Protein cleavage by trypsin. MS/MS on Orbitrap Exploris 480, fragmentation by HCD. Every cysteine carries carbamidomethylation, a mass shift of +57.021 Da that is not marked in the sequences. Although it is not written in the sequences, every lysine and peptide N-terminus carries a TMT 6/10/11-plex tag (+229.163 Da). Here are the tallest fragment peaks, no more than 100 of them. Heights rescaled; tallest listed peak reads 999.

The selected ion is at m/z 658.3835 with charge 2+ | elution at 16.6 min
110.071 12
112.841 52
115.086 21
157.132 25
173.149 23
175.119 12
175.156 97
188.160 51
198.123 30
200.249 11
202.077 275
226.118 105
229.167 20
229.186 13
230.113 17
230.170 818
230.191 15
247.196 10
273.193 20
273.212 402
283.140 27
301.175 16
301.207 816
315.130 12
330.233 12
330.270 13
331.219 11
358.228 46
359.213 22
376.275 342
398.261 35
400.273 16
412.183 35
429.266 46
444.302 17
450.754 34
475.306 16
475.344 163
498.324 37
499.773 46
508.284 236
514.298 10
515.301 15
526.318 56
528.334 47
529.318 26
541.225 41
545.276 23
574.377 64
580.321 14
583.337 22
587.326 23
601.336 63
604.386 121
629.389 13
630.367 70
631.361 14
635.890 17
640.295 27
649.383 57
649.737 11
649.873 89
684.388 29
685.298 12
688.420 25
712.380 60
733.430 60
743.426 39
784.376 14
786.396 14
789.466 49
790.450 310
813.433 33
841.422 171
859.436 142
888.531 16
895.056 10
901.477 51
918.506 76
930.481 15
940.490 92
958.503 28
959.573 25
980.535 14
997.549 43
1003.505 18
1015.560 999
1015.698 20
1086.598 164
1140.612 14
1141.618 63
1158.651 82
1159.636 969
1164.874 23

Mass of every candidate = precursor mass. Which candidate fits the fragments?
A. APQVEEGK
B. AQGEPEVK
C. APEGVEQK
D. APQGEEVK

APQGEEVK (D).

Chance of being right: 0.99
Peaks accounted for:
m/z 376.275: y1+
m/z 475.344: y2+
m/z 604.386: y3+
m/z 733.430: y4+
m/z 790.450: y5+
m/z 918.506: y6+
m/z 1015.560: y7+
m/z 508.284: y7++
m/z 301.207: b1+
m/z 398.261: b2+
m/z 526.318: b3+
m/z 583.337: b4+
m/z 712.380: b5+
m/z 841.422: b6+
m/z 940.490: b7+
m/z 901.477: y6-NH3+
m/z 450.754: y6-H2O++
m/z 997.549: y7-H2O+
m/z 499.773: y7-NH3++
m/z 273.212: a1+
m/z 498.324: a3+
m/z 684.388: a5+
m/z 813.433: a6+
m/z 649.383: p-H2O++
m/z 649.873: p-NH3++
m/z 198.123: internal PQ-CO
m/z 226.118: internal PQ
m/z 283.140: internal PQG
m/z 315.130: internal QGE
m/z 412.183: internal PQGE
m/z 541.225: internal PQGEE
m/z 640.295: internal PQGEEV
m/z 230.170: intact tag